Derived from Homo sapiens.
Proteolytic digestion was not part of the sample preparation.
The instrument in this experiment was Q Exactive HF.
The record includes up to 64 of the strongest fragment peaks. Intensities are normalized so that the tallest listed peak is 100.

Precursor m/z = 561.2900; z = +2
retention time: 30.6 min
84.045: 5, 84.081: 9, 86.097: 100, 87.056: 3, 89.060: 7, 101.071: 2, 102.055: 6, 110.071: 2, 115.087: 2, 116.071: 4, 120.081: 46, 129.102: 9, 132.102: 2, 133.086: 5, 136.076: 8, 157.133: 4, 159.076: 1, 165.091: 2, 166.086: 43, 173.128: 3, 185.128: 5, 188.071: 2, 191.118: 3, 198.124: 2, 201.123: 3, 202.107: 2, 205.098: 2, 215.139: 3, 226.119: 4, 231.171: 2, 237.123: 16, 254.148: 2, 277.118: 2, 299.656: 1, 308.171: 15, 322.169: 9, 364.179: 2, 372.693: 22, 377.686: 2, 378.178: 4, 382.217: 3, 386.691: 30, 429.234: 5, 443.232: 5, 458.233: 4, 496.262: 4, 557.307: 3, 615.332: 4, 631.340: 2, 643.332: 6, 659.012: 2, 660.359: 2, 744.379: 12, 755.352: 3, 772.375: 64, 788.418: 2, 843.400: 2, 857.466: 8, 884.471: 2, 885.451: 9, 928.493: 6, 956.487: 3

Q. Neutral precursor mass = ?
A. Neutral mass: 1120.565 Da; formula: (m/z − 1.00728) × 2.

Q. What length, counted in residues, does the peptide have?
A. Length: 9 residues.

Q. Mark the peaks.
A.
86.097	imm. L/I
772.375	b6
120.081	imm. F
166.086	y1
386.691	b6^2+
237.123	y2
744.379	a6
885.451	b7
322.169	b5^2+
857.466	a7
102.055	imm. E
928.493	a8
643.332	b5
84.045	imm. E-18
185.128	internal-IA
443.232	b7^2+
157.133	internal-IA-28
615.332	a5
496.262	b4
378.178	b6-17^2+
226.119	b2
956.487	b8
87.056	imm. N
755.352	b6-17
382.217	b3
277.118	internal-FE
101.071	imm. Q
377.686	b6-18^2+
198.124	a2

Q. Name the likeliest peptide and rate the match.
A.
1. PQRNFEIAF (99%)

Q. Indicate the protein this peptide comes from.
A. Calcium uptake protein 1, mitochondrial (MICU1, Q9BPX6), residues 219 to 227.

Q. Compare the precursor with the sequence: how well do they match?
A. Using the theoretical m/z of 561.2905, one obtains an error of -1.0 ppm.